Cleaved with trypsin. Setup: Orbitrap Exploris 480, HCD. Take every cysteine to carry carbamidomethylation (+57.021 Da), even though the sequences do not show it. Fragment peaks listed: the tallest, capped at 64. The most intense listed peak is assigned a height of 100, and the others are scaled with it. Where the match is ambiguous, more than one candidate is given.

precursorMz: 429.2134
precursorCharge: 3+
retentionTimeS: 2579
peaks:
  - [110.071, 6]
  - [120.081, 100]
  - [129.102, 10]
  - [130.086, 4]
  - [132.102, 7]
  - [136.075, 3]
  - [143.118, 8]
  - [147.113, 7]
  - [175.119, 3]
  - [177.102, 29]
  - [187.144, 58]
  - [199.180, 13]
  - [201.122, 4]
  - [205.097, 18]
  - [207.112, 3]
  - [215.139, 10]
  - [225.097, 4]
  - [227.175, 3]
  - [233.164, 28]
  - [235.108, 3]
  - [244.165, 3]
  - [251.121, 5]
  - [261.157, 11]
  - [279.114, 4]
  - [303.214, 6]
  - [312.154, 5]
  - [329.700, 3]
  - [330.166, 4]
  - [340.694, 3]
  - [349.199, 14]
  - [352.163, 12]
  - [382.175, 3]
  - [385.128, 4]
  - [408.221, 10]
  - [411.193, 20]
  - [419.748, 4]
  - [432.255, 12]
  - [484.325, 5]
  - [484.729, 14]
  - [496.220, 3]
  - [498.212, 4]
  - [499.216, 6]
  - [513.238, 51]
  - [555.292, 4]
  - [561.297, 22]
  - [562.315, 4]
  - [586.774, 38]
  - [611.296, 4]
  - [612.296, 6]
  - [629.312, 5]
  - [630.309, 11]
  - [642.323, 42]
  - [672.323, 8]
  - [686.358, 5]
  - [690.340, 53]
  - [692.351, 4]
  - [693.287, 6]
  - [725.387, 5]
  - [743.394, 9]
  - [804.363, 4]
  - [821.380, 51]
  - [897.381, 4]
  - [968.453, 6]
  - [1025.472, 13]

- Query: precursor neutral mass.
  The expression (m/z − 1.00728) × 3 evaluates to 1284.618 Da.

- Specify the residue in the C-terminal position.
  That is lysine (K).

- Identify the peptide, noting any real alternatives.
  IFGFMEEERK [firm]

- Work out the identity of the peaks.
  - imm. F, 120.081
- y1-H2O, 129.102
- y1-NH3, 130.086
- y1, 147.113
- internal FG-CO, 177.102
- internal FG, 205.097
- a2, 233.164
- internal FM-CO, 251.121
- b2, 261.157
- internal FM, 279.114
- y2, 303.214
- internal FGF, 352.163
- y6++, 411.193
- y3, 432.255
- y7++, 484.729
- y8++, 513.238
- y4, 561.297
- y9++, 586.774
- y5-H2O, 672.323
- y5, 690.340
- y6-NH3, 804.363
- y6, 821.380
- y7, 968.453
- y8, 1025.472

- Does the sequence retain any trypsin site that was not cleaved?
  n = 1; after R9.